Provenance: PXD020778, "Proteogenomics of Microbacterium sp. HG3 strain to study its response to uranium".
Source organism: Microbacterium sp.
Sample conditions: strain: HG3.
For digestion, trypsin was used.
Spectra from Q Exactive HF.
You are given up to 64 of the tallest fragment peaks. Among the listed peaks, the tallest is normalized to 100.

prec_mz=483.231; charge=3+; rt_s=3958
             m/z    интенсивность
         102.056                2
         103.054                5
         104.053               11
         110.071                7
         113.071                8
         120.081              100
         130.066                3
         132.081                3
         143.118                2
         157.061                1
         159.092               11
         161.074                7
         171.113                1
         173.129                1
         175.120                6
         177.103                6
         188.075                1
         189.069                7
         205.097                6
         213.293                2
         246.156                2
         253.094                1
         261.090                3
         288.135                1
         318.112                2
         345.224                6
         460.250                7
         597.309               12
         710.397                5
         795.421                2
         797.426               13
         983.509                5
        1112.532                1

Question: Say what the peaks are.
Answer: 175.12 [y1 +R], 246.16 [y2 +A], 345.22 [y3 +V], 460.25 [y4 +D], 597.31 [y5 +H], 710.40 [y6 +L], 797.43 [y7 +S], 983.51 [y8 +W], 205.10 [b2 +FG], 177.10 [a2], 143.12 [int VA-CO], 161.07 [int GM-CO], 171.11 [int VA], 189.07 [int GM], 253.09 [int HD], 261.09 [int ME], 318.11 [int GME], 102.06 [E immonium], 104.05 [M immonium], 110.07 [H immonium], 120.08 [F immonium], 159.09 [W immonium]

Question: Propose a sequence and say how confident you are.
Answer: FGMEWSLHDVAR (99%)

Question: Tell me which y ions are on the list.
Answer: y1, y2, y3, y4, y5, y6, y7 and y8.

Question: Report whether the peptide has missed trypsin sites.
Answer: Zero missed sites.

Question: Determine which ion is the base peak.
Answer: m/z 120.081 is due to F immonium, that is, the immonium ion of phenylalanine.

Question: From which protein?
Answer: Formyltetrahydrofolate deformylase (purU, A0ACD4B4R7, Microbacterium maritypicum), residues 78 to 89.